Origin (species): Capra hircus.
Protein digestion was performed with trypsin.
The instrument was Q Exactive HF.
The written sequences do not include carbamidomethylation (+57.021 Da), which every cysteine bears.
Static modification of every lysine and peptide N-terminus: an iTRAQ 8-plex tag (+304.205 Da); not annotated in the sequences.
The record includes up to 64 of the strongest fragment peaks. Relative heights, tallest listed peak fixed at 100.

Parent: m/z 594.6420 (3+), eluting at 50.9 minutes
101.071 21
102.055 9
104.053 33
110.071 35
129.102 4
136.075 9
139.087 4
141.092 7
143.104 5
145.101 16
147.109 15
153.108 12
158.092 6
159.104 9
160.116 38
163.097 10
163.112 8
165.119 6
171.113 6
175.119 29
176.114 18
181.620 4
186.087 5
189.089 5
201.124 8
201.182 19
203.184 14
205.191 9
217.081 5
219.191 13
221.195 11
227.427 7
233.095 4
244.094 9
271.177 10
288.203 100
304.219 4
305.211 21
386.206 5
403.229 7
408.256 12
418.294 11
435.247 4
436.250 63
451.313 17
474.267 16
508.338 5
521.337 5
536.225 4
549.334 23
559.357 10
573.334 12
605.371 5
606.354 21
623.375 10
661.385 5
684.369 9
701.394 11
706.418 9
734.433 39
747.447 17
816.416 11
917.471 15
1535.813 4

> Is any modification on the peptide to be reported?
No reportable modification.

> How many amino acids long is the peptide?
A total of 13 residues.

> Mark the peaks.
288.203 = y2+, 436.250 = b1+, 104.053 = immonium M, 175.119 = y1+, 549.334 = b2+, 101.071 = immonium Q, 606.354 = b3+, 305.211 = tag ion, 474.267 = y4+, 917.471 = y8+, 573.334 = y5+, 408.256 = a1+, 701.394 = y6+, 816.416 = y7+, 271.177 = y2-NH3+, 244.094 = internal-DQ, 684.369 = y6-NH3+, 403.229 = y3+, 158.092 = y1-NH3+, 171.113 = internal-LG, 186.087 = internal-GQ, 386.206 = y3-NH3+, 521.337 = a2+, 217.081 = internal-TD, 233.095 = internal-MT

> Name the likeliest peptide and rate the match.
MLGQMTDQVADLR
ID confidence: 0.99